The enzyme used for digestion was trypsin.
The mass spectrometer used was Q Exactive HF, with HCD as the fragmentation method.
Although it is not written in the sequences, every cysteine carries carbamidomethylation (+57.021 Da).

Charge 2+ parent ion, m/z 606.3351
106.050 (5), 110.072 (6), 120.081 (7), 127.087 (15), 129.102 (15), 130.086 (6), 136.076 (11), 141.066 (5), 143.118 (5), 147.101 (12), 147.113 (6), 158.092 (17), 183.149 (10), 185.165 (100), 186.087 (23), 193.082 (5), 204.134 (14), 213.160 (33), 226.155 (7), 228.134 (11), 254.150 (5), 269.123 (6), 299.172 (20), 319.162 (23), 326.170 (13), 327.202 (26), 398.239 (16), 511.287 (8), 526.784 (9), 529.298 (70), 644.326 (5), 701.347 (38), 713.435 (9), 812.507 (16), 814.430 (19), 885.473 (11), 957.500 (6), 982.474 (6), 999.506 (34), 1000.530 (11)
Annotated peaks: 129.10 (y1-H2O), 130.09 (y1-NH3), 147.11 (y1), 158.09 (int(NA-CO)), 185.17 (a2), 186.09 (int(NA)), 204.13 (y2), 213.16 (b2), 228.13 (int(IN)), 299.17 (int(INA)), 319.16 (y3), 326.17 (int(DPI)), 327.20 (b3), 398.24 (b4), 511.29 (y5-H2O), 529.30 (y5), 644.33 (y6), 701.35 (y7), 814.43 (y8), 885.47 (y9), 999.51 (y10)
Best match: VINALGDPIDGK (99%)
Modified residues: none
Explained intensity: 76%
Bond coverage: 9 of 11
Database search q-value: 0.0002